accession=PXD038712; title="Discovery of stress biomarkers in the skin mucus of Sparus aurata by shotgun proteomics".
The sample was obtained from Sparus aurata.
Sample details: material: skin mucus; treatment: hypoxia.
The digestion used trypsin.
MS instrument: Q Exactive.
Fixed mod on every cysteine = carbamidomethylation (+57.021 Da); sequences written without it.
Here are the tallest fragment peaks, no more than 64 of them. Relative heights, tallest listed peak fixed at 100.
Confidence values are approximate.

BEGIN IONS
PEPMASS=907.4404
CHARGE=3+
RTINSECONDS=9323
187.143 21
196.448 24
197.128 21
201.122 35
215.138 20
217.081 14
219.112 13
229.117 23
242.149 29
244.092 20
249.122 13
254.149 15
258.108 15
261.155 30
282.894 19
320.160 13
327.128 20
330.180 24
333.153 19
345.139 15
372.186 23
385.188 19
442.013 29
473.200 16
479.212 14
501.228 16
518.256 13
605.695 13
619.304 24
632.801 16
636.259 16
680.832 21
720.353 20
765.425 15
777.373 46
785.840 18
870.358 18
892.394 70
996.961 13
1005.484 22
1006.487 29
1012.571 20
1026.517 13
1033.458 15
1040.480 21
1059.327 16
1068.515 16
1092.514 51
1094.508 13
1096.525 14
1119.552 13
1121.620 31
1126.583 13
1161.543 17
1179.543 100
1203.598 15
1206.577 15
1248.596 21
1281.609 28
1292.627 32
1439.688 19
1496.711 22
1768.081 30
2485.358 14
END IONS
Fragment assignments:
261.155	y2
518.256	y4
619.304	y5
720.353	y6
777.373	y7
892.394	y8
1005.484	y9
1092.514	y10
1179.543	y11
1292.627	y12
1439.688	y13
1496.711	y14
473.200	b5
636.259	b6
870.358	b8
1096.525	b10
1281.609	b12
372.186	y3-H2O
501.228	y4-NH3
1161.543	y11-H2O
1206.577	b11-H2O
201.122	int(SL)
217.081	int(TD)
229.117	int(LD)
242.149	int(LQ)
244.092	int(EN)
258.108	int(QE)
333.153	int(QGF)
Possible peptides:
1. NATDAYFSLLQGFISSLDGTTQENK: 99%
Molecular formula: C119H182N30O43 | Calculated monoisotopic mass: 2719.2977 Da | Share of listed intensity explained: 54% | Bond coverage: 16 of 24 | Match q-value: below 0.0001 | Observed mass: 2719.299 Da